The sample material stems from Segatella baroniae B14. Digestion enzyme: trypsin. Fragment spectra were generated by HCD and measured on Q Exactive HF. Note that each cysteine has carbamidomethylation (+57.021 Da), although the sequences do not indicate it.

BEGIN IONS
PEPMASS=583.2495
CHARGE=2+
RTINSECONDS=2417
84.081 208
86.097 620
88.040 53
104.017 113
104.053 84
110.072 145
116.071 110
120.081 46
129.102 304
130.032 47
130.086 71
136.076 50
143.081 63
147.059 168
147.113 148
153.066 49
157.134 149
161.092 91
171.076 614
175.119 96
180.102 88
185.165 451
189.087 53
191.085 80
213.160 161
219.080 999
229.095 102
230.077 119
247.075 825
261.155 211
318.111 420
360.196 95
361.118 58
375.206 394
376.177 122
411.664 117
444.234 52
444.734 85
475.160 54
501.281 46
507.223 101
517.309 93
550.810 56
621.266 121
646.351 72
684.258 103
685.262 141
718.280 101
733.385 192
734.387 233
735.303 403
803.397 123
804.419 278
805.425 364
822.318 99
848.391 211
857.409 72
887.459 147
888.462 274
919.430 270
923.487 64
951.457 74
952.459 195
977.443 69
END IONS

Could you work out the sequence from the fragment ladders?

Precursor m/z = 583.2495, charge = 2+, neutral mass = 1164.484 Da.

The y series goes from the C-terminus, and its starting value is water plus a proton (19.018):
y1 147.113: +128.095 = K
y2 261.155: +114.042 = N
y4 507.223: +246.068 = a gap that could be D + M
y5 621.266: +114.043 = N
y6 735.303: +114.037 = N
y7 848.391: +113.088 = L/I
y8 919.430: +71.039 = A
From the end of the y ladder to the whole peptide (MH+): 246.06 = a gap that could be D + M

b series, read from the N-terminus, starting from a proton (1.007):
b2 247.075: +246.068 = a gap that could be D + M
b3 318.111: +71.036 = A

So far the sequence reads (246.068 Da)ALNN(246.068 Da)NK, with masses in place of the unread parts. L is written for L/I.

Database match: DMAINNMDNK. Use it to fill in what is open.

246.068 = DM (calculated 246.067)
246.068 = MD (calculated 246.067)
Calculated mass 1164.490 Da; observed 1164.484 Da.

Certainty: high
Interpreted peaks:
219.080  a2
247.075  b2
86.097  Imm-L/I
318.111  b3
735.303  y6
129.102  y1-H2O
919.430  y8
261.155  y2
848.391  y7
84.081  Imm-K-NH3
147.113  y1
621.266  y5
230.077  internal-DN
229.095  internal-NN
718.280  y6-NH3
507.223  y4
104.053  Imm-M
130.086  y1-NH3
361.118  internal-NMD
475.160  internal-NNMD
88.040  a1
Likely co-fragmented peptide: VIM[Oxidation]ASETAGIR (2+), giving y1 175.119, b2 213.160, b3 360.196, y5 517.309, y6 646.351, y7 733.385, y8 804.419, y9 951.457